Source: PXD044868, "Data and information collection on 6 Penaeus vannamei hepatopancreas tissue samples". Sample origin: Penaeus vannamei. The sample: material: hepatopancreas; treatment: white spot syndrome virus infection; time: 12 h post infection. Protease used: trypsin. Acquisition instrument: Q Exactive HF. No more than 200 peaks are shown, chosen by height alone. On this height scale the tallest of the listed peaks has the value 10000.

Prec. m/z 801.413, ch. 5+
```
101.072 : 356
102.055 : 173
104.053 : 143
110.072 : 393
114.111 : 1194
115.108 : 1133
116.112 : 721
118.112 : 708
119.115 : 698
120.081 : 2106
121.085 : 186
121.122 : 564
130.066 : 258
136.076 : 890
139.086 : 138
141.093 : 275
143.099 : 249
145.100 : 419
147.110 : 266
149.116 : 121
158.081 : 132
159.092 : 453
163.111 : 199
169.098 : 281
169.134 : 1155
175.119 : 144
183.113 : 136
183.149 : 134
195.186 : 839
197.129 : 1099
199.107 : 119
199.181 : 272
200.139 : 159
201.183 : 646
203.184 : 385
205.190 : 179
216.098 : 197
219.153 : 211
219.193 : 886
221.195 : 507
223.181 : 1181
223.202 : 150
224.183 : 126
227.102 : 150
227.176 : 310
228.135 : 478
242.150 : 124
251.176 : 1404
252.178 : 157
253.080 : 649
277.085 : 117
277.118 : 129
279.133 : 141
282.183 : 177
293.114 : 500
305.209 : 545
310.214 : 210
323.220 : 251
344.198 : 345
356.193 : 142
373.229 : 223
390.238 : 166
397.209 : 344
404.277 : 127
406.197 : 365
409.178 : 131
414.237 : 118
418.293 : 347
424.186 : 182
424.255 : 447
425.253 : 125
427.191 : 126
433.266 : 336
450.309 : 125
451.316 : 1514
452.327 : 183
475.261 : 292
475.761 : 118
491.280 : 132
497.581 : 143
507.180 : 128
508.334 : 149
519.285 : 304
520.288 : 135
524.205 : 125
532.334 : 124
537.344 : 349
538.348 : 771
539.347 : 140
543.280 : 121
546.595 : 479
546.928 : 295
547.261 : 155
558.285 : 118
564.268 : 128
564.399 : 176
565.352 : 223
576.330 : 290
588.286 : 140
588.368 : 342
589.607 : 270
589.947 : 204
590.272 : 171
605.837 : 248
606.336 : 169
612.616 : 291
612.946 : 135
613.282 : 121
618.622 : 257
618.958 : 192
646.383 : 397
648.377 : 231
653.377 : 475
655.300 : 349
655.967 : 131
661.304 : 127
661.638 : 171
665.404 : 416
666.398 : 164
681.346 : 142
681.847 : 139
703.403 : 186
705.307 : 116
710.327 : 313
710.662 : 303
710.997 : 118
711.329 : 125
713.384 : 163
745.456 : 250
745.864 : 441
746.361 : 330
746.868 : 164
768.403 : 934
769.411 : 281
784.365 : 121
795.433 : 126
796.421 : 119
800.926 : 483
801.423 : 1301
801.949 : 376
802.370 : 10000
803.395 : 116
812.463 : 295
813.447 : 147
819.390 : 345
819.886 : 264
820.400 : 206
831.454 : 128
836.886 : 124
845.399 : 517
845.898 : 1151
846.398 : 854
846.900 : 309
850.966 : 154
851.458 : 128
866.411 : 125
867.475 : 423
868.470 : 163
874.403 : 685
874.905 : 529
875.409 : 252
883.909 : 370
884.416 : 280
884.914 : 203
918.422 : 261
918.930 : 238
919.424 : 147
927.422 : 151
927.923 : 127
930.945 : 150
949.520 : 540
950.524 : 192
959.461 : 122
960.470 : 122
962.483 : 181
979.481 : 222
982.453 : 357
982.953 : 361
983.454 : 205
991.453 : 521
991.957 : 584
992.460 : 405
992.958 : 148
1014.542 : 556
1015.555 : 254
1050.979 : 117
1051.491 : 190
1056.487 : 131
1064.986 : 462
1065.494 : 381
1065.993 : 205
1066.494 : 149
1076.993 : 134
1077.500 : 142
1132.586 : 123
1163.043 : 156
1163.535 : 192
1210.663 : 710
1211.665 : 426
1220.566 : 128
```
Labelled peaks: 101.072 (Q immonium), 102.055 (E immonium), 104.053 (M immonium), 110.072 (H immonium), 114.111 (tag reporter), 115.108 (tag reporter), 116.112 (tag reporter), 118.112 (tag reporter), 119.115 (tag reporter), 121.122 (tag reporter), 159.092 (W immonium), 310.214 (internal PVI), 344.198 (internal FPV), 356.193 (internal NLQ), 424.255 (internal PVIN), 451.316 (y1), 475.261 (b6++), 475.761 (b6++ iso1), 497.581 (b10+++), 538.348 (y2), 539.347 (y2 iso1), 546.595 (b11+++), 546.928 (b11+++ iso1), 547.261 (b11+++ iso2), 576.330 (b3), 589.607 (b12+++), 589.947 (b12+++ iso1), 605.837 (y8++), 606.336 (y8++ iso1), 618.622 (b13+++), 618.958 (b13+++ iso1), 653.377 (y3), 661.304 (b14+++), 661.638 (b14+++ iso1), 681.346 (b9++), 681.847 (b9++ iso1), 710.327 (b15+++), 710.662 (b15+++ iso1), 710.997 (b15+++ iso2), 711.329 (b15+++ iso3), 713.384 (b4), 745.864 (b10++), 746.361 (b10++ iso1), 746.868 (b10++ iso2), 768.403 (y4), 769.411 (y4 iso1), 812.463 (b5), 819.390 (b11++), 819.886 (b11++ iso1), 831.454 (y12-NH3++), 867.475 (y5), 883.909 (b12++), 884.416 (b12++ iso1), 884.914 (b12++ iso2), 918.422 (b13-H2O++), 918.930 (b13-H2O++ iso1), 919.424 (b13-H2O++ iso2), 927.422 (b13++), 927.923 (b13++ iso1), 949.520 (b6), 950.524 (b6 iso1), 982.453 (b14-H2O++), 982.953 (b14-H2O++ iso1), 983.454 (b14-H2O++ iso2), 991.453 (b14++), 991.957 (b14++ iso1), 992.460 (b14++ iso2), 992.958 (b14++ iso3), 1014.542 (y6), 1056.487 (b15-NH3++), 1064.986 (b15++), 1065.494 (b15++ iso1), 1065.993 (b15++ iso2), 1066.494 (b15++ iso3), 1163.043 (b17++), 1163.535 (b17++ iso1), 1210.663 (y8), 1211.665 (y8 iso1)
Ranking:
* (+304.21)-GVDHVHPEWEM(+15.99)ESQFPVINLQPVFVDDSK(+304.21), probability 0.99
Mods: an iTRAQ 8-plex tag on the N-terminus, oxidation on M11 and an iTRAQ 8-plex tag on K29
Formula: C167[13C]14H272N44[15N]2O54S
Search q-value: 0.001
Observed mass: 4002.029 Da
Order not fixed by the main ion series: G1-D3, P7-W9, P16-V17, I18-Q21, P22-V23